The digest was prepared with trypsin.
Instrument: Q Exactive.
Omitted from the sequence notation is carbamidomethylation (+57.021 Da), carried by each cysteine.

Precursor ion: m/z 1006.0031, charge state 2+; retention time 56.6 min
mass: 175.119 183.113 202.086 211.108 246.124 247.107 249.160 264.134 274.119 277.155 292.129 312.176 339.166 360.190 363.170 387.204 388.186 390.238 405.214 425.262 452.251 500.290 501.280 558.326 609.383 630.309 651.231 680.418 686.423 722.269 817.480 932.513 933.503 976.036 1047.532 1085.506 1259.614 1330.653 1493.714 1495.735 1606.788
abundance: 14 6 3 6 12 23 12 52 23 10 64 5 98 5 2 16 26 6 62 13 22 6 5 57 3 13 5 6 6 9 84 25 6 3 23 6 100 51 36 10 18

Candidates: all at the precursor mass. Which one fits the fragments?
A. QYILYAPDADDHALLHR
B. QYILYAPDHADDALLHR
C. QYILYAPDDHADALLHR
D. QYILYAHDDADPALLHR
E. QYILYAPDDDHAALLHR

Which one? E, QYILYAPDDDHAALLHR. The matched b and y ions number 12 for A, 12 for B, 13 for C, 11 for D and 15 for E.

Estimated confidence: secure, 99%
Interpreted peaks:
175.119: y1
249.160: int. YI-CO
264.134: a2
274.119: b2-H2O
277.155: int. YI
292.129: b2
312.176: y2
387.204: b3-H2O
388.186: b3-NH3
390.238: int. YIL
405.214: b3
425.262: y3
500.290: b4-H2O
609.383: y5
630.309: y11^2+
680.418: y6
817.480: y7
932.513: y8
1047.532: y9
1259.614: y11
1330.653: y12
1493.714: y13
1606.788: y14